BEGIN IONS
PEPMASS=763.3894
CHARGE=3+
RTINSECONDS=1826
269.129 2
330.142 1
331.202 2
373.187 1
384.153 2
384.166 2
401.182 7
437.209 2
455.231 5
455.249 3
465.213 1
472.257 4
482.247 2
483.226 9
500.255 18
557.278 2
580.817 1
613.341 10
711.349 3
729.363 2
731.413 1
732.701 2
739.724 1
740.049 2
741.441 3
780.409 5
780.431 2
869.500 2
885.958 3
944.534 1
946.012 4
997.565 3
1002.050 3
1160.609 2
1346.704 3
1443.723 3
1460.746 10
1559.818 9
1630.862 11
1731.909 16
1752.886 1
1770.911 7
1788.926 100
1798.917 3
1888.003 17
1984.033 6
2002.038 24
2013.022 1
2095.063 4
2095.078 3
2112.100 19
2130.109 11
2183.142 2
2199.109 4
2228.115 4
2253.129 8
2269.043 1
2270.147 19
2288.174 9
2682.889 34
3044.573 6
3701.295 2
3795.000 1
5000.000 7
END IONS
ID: ASQNVGTNVAWYQKKPGQSPK
Probability correct: 90%
PTMs: none
Elemental formula: C101H158N30O31
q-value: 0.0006
Neutral mass: 2287.146 Da
Order not shown by the fragments: A1-S2, N8-A10, Q13-K15, P16-Q18, S19-K21
Fragment assignments: 331.202 [y_3], 613.341 [y_6], 997.565 [y_9], 580.817 [y_10++], 1346.704 [y_11], 1630.862 [y_14], 1731.909 [y_15], 1788.926 [y_16], 1888.003 [y_17], 2002.038 [y_18], 2130.109 [y_19], 401.182 [b_4], 500.255 [b_5], 557.278 [b_6], 1770.911 [y_16-H2O], 885.958 [y_16-H2O++], 1984.033 [y_18-H2O], 2112.100 [y_19-H2O], 2199.109 [y_20-H2O], 269.129 [b_3-H2O], 384.153 [b_4-NH3], 483.226 [b_5-NH3], 2288.174 [p], 330.142 [int. SQN]

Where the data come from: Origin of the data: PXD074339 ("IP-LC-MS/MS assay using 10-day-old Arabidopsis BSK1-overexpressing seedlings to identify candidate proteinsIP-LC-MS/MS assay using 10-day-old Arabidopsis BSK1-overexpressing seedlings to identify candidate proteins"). Origin (species): Arabidopsis thaliana. Recorded for this sample: material: seedlings; time: 10 days; extract: anti-GFP immunoprecipitation. The digestion used trypsin. Tandem mass spectra were obtained on timsTOF Pro by means of CID fragmentation.